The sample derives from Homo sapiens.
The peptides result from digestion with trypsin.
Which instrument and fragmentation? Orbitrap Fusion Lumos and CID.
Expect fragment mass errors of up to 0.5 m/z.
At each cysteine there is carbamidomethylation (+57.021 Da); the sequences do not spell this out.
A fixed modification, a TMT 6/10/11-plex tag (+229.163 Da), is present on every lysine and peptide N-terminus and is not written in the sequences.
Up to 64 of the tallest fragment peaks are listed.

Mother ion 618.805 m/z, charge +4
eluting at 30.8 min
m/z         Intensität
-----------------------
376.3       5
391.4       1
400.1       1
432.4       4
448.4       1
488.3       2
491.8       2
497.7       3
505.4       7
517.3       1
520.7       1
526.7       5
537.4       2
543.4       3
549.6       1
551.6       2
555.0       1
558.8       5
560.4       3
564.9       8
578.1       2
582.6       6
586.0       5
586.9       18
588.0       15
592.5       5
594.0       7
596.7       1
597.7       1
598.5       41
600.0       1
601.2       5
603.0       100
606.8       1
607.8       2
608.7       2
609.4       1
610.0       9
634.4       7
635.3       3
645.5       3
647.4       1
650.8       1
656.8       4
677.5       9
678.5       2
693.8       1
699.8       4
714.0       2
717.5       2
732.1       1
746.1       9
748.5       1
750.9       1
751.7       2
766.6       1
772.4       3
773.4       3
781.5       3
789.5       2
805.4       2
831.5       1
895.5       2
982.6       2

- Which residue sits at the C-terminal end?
  Lysine, i.e. K.

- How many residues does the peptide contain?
  Its length is 14 residues.

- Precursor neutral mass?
  (m/z − 1.00728) × 4 = 2471.191 Da.

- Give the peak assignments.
  376.3 y1
505.4 y2
634.4 y3
781.5 y4
560.4 y7++
432.4 b3++
677.5 b7++
746.1 b8++
789.5 b9++
564.9 b10+++
635.3 y3 13C

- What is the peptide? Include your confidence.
  KM(ox)EPYDDHSNM(ox)EEK, almost certain

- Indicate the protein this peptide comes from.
  HAUS augmin-like complex subunit 6 (HAUS6, Q7Z4H7), residues 217 to 230.

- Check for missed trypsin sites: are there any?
  The count is 1, after K1.

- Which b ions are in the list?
  b3, b7, b8, b9 and b10.